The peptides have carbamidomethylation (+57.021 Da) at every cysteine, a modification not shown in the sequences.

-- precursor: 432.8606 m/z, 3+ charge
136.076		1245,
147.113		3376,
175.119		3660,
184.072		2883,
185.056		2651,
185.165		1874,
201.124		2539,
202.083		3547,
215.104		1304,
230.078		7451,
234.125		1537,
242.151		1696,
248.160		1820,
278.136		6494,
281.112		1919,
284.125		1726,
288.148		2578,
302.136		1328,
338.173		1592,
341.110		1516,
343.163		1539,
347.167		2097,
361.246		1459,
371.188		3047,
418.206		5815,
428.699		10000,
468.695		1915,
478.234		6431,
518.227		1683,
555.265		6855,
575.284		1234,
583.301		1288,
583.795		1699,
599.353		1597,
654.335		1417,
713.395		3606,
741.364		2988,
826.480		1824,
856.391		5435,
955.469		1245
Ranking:
* NFVMDDERDR (confidence 0.90)
Modified residues: none
Theoretical neutral mass: 1295.5564 Da
Precursor mass error: +2.7 ppm
Explained intensity: 11%
Bonds covered: 4 of 9
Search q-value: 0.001
Stretches of unproven order: N1-F2, M4-D6, E7-D9
Peaks accounted for: 175.119: y1, 234.125: a2, 288.148: y4(2+), 468.695: y7(2+), 518.227: y8(2+), 575.284: y4
Probably co-isolated: NDIVDSVHAGDR (3+, m/z 433.21): 230.078: b2, 343.163: b3, 347.167: y3, 418.206: y4, 555.265: y5, 654.335: y6, 741.364: y7, 856.391: y8

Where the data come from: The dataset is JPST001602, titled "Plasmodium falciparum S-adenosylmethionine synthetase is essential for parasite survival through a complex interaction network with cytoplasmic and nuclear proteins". Sample conditions: organism: Plasmodium falciparum; strain: NF54; extract: streptavidin pull-down of biotinylated proteins; method: nanoLC-MS/MS Orbitrap Exploris 480 DDA positive mode. Digestion protease: trypsin. The method of fragmentation was HCD.